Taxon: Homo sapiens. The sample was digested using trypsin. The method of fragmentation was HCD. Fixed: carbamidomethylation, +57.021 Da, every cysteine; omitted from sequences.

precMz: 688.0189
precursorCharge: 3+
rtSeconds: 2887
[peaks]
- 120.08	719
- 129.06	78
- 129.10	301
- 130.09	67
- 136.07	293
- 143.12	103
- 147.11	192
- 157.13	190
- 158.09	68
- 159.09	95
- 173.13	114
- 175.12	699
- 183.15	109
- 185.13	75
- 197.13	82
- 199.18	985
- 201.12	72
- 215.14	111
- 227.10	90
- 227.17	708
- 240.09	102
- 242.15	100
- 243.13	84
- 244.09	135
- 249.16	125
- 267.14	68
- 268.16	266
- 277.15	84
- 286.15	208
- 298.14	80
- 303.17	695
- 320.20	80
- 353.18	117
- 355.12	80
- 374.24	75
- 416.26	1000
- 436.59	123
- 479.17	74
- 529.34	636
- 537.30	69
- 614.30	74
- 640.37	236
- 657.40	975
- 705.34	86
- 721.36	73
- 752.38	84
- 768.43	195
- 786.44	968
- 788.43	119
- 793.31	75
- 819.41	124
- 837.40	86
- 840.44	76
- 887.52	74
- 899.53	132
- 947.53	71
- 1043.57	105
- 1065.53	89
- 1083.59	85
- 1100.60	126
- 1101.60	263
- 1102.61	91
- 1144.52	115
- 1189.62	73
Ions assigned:
ion	m/z
y1 +R	175.12
y2 +Q	303.17
y3 +L	416.26
y4 +L	529.34
y5 +Q	657.40
y6 +E	786.44
y7 +L	899.53
y9 +GS	1043.57
y10 +G	1100.60
b2 +LL	227.17
b3 +F	374.24
b6 +SED	705.34
y1-NH3	158.09
y2-NH3	286.15
y5-NH3	640.37
y6-H2O	768.43
b11-H2O	1144.52
a2	199.18
int SL-CO	173.13
int SL	201.12
int LE-CO	215.14
int QL	242.15
int LE	243.13
int DQ	244.09
int FSED	479.17
imm. F	120.08
ID: LLFSEDQQGGSLEQLLQR via the M+1 peak, probability 0.80; alternatively LLFSEDQQ(deam)GGSLEQLLQR, probability 0.05
A deamidated peptide is hard to tell from a heavier isotope of the unmodified one.
Protein match: SUN domain-containing protein 1 (SUN1, O94901)
Residues: 519-536
Taxon: Homo sapiens
Measured neutral mass: 2061.035 Da (M+1 peak)